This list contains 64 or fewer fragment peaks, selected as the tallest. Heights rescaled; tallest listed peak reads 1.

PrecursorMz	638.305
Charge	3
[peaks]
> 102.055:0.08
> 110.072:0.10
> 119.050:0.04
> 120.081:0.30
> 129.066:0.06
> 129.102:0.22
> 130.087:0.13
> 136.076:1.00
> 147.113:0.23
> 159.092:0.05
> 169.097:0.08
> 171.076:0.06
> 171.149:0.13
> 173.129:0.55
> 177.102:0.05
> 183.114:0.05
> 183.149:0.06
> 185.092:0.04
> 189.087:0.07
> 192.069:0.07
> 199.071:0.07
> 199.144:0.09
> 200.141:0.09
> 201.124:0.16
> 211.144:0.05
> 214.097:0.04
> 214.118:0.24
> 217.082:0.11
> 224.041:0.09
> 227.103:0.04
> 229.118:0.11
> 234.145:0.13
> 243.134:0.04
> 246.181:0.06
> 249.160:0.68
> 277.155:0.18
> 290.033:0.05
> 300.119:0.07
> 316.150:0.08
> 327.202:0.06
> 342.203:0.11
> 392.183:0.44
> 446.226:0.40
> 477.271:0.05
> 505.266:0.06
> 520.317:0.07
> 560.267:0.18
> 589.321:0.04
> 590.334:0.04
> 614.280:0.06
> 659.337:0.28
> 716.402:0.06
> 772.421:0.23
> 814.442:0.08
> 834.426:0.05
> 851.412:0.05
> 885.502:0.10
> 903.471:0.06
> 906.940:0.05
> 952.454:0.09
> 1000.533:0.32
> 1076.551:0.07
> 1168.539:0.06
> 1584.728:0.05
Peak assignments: 147.11 is y1, 246.18 is y2, 173.13 is y3^2+, 589.32 is y5, 851.41 is y7, 952.45 is y8, 1168.54 is y10, 201.12 is b2, 316.15 is b3, 129.10 is y1-18, 130.09 is y1-17, 183.11 is b2-18, 614.28 is b6-18, 102.06 is imm E, 120.08 is imm F
Best hit: TVDTTNISETDFDEVVK
Certainty: almost certain
Modifications: none
Elemental formula: C81H129N19O34
Theoretical neutral mass: 1911.8949 Da
Explained intensity: 25%
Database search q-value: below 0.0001
Source protein: Ribose import ATP-binding protein RbsA (rbsA, P36947)
Stretches of unproven order: T1-V2, T4-I7, S8-E9, D11-F12, D13-E14

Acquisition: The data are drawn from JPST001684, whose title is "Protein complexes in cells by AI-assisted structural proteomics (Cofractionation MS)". Sample origin: Bacillus subtilis subsp. subtilis str. 168. Recorded for this sample: strain: 168. Protease for the digest: trypsin. Acquired on Q Exactive.